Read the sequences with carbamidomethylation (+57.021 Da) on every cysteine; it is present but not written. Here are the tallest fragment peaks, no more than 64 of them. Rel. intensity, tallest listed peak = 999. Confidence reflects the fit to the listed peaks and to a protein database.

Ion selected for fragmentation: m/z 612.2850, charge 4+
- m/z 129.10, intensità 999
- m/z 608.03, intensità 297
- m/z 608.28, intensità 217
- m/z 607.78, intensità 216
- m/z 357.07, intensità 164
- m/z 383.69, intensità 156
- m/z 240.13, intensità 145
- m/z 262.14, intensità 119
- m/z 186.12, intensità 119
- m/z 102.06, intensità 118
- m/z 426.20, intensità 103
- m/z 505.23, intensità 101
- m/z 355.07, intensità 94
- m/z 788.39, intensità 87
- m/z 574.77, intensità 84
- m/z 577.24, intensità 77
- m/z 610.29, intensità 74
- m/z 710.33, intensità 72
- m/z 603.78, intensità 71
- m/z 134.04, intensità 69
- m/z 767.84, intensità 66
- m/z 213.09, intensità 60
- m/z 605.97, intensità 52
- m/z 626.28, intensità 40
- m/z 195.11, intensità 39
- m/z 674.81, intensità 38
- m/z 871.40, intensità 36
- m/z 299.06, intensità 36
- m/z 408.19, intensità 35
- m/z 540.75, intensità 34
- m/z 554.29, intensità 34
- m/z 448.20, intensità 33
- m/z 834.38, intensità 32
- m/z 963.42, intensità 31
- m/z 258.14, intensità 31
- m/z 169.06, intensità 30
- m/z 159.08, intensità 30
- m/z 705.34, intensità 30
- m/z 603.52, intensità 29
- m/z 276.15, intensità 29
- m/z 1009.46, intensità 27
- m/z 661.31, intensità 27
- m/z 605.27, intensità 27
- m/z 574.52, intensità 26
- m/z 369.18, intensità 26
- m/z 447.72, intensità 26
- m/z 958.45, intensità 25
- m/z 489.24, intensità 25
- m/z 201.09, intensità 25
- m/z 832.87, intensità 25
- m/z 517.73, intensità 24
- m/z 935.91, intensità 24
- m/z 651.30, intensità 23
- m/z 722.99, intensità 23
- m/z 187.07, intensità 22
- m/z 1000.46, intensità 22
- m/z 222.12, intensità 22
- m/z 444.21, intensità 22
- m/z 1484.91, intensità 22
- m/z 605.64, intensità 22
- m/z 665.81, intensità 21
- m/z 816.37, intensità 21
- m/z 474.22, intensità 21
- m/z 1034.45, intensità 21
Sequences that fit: {"EGKEKPDQDAEGKAEEKEGEKD": "99%"}
Mods: none
Error: -1.4 ppm
Matched intensity: 55%
Source protein: Brain acid soluble protein 1 (BASP1, P80723)
Taxon: Homo sapiens
Measured neutral mass: 2445.111 Da
Residues whose order the peaks leave open: E1-G2, K3-E4, K5-Q8, G12-K13, G19-E20
Assigned peaks:
- m/z 129.10, intensità 999 [?]
- m/z 608.03, intensità 297 [parent-17(4+)]
- m/z 608.28, intensità 217 [parent-17(4+) isotope]
- m/z 607.78, intensità 216 [parent-18(4+)]
- m/z 357.07, intensità 164 [?]
- m/z 383.69, intensità 156 [b7-18(2+)]
- m/z 240.13, intensità 145 [int KE-18]
- m/z 262.14, intensità 119 [y2]
- m/z 186.12, intensità 119 [int GK]
- m/z 102.06, intensità 118 [a1]
- m/z 426.20, intensità 103 [b4-18]
- m/z 505.23, intensità 101 [b9-18(2+)]
- m/z 355.07, intensità 94 [?]
- m/z 788.39, intensità 87 [?]
- m/z 574.77, intensità 84 [?]
- m/z 577.24, intensità 77 [y5]
- m/z 610.29, intensità 74 [y11(2+)]
- m/z 710.33, intensità 72 [y13(2+)]
- m/z 603.78, intensità 71 [?]
- m/z 134.04, intensità 69 [y1]
- m/z 767.84, intensità 66 [y14(2+)]
- m/z 213.09, intensità 60 [int PD]
- m/z 605.97, intensità 52 [?]
- m/z 626.28, intensità 40 [?]
- m/z 195.11, intensità 39 [?]
- m/z 674.81, intensità 38 [y12(2+)]
- m/z 871.40, intensità 36 [b16(2+)]
- m/z 299.06, intensità 36 [?]
- m/z 408.19, intensità 35 [?]
- m/z 540.75, intensità 34 [b10-18(2+)]
- m/z 554.29, intensità 34 [b5-18]
- m/z 448.20, intensità 33 [y4]
- m/z 834.38, intensità 32 [y7]
- m/z 963.42, intensità 31 [y8]
- m/z 258.14, intensità 31 [int KE]
- m/z 169.06, intensità 30 [b2-18]
- m/z 159.08, intensità 30 [a2]
- m/z 705.34, intensità 30 [y6]
- m/z 603.52, intensità 29 [?]
- m/z 276.15, intensità 29 [?]
- m/z 1009.46, intensità 27 [b9-18]
- m/z 661.31, intensità 27 [?]
- m/z 605.27, intensità 27 [b11-18(2+)]
- m/z 574.52, intensità 26 [?]
- m/z 369.18, intensità 26 [?]
- m/z 447.72, intensità 26 [b8-18(2+)]
- m/z 958.45, intensità 25 [?]
- m/z 489.24, intensità 25 [?]
- m/z 201.09, intensità 25 [int AE]
- m/z 832.87, intensità 25 [?]
- m/z 517.73, intensità 24 [y9(2+)]
- m/z 935.91, intensità 24 [?]
- m/z 651.30, intensità 23 [?]
- m/z 722.99, intensità 23 [?]
- m/z 187.07, intensità 22 [b2]
- m/z 1000.46, intensità 22 [?]
- m/z 222.12, intensità 22 [?]
- m/z 444.21, intensità 22 [b4]
- m/z 1484.91, intensità 22 [?]
- m/z 605.64, intensità 22 [?]
- m/z 665.81, intensità 21 [y12-18(2+)]
- m/z 816.37, intensità 21 [y7-18]
- m/z 474.22, intensità 21 [?]
- m/z 1034.45, intensità 21 [y9]

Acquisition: Sample source (organism): Homo sapiens. Sample details: method: strong cation exchange fractionation; extract: strong cation exchange peptide fraction; fraction: SCX fraction 4. Method used for fragmentation: HCD.